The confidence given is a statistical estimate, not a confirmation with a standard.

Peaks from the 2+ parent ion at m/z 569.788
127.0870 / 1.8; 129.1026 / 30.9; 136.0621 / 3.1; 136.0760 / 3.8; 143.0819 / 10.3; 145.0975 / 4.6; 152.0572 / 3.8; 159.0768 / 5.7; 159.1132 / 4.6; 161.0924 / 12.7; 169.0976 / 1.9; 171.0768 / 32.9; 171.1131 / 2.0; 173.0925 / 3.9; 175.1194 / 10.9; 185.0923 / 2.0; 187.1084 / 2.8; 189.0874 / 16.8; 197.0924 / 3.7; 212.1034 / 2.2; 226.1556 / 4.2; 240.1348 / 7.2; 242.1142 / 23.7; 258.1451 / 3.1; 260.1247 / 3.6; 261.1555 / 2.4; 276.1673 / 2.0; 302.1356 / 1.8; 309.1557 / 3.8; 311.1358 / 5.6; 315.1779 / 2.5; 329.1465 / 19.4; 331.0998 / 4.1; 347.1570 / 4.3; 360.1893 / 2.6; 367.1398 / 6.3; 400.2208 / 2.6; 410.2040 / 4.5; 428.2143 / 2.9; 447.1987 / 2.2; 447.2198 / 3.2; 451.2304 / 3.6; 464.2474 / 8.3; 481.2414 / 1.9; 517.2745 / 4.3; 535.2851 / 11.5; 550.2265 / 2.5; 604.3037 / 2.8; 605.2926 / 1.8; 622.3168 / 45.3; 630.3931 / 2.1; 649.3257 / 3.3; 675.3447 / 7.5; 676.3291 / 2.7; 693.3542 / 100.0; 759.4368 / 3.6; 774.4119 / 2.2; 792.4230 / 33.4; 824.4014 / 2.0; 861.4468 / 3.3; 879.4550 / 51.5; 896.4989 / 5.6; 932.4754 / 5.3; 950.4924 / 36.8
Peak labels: 145.0975 int. TA-CO | 159.0768 int. AS | 159.1132 int. SV-CO | 161.0924 a2+ | 169.0976 int. SV-H2O | 171.0768 b2-H2O+ | 171.1131 int. VA | 173.0925 int. TA | 175.1194 y1+ | 187.1084 int. SV | 189.0874 b2+ | 240.1348 int. ASV-H2O | 242.1142 b3-H2O+ | 258.1451 int. ASV | 260.1247 b3+ | 276.1673 y2+ | 329.1465 b4-H2O+ | 347.1570 b4+ | 360.1893 y3-NH3+ | 428.2143 b5-H2O+ | 447.2198 y4-NH3+ | 464.2474 y4+ | 517.2745 y5-H2O+ | 535.2851 y5+ | 605.2926 y6-NH3+ | 622.3168 y6+ | 675.3447 y7-H2O+ | 676.3291 y7-NH3+ | 693.3542 y7+ | 774.4119 y8-H2O+ | 792.4230 y8+ | 861.4468 y9-H2O+ | 879.4550 y9+ | 932.4754 y10-H2O+ | 950.4924 y10+
Leading candidate: STASVASASTTR, probability 0.99
Intensity explained: 79%
Taxon: Homo sapiens
Precursor neutral mass: 1137.561 Da
Order taken from the database: S1-T2, S9-T10

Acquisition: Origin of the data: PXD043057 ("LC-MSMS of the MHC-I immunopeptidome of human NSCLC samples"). Species of origin: Homo sapiens. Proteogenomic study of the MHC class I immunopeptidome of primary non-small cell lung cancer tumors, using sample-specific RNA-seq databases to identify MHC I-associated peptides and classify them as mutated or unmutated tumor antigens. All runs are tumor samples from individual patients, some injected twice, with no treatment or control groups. Protease digestion: not performed. Data were collected on orbitrap.